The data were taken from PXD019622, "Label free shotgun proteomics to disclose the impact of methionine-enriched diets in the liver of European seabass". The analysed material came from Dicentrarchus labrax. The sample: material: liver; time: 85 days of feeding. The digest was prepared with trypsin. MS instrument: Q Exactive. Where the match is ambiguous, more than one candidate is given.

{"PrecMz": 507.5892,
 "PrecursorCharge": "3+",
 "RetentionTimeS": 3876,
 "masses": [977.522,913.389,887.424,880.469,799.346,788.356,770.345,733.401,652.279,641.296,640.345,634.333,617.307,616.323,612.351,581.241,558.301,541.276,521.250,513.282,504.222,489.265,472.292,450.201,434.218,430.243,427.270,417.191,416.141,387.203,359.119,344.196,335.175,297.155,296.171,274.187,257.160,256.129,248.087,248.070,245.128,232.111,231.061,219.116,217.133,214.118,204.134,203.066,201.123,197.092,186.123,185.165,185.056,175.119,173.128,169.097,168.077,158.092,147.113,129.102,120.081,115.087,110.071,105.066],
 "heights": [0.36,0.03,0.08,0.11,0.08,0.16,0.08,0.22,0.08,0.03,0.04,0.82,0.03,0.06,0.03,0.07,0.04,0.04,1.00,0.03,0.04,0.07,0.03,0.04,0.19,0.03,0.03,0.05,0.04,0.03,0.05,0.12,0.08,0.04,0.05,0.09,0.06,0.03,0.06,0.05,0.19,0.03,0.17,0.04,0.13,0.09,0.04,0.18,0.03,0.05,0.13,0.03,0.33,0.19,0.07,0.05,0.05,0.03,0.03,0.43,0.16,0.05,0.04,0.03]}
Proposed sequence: DDQGKPFVLSC[Carbamidomethyl]VR (prob. 99%)
Modified residues: carbamidomethylation on C11 | Molecular formula: C65H105N19O21S | Share of listed intensity explained: 70% | Cleavages seen: 11 of 12 | Source protein: Aspartate aminotransferase (LOC127351628, A0A8C4EX40) | Organism: Dicentrarchus labrax | Neutral mass: 1519.746 Da
Assignments: [(175.12, "y1"), (274.19, "y2"), (434.22, "y3"), (521.25, "y4"), (634.33, "y5"), (733.40, "y6"), (880.47, "y7"), (977.52, "y8"), (489.27, "y8(2+)"), (231.06, "b2"), (359.12, "b3"), (416.14, "b4"), (788.36, "b7"), (887.42, "b8"), (158.09, "y1-17"), (257.16, "y2-17"), (417.19, "y3-17"), (504.22, "y4-17"), (616.32, "y5-18"), (617.31, "y5-17"), (770.35, "b7-18"), (203.07, "a2"), (173.13, "internal-LS-28"), (186.12, "internal-GK"), (201.12, "internal-LS"), (217.13, "internal-PF-28"), (245.13, "internal-PF"), (248.07, "internal-SC[Carbamidomethyl]"), (344.20, "internal-PFV"), (430.24, "internal-GKPF"), (472.29, "internal-KPFV"), (120.08, "imm F")]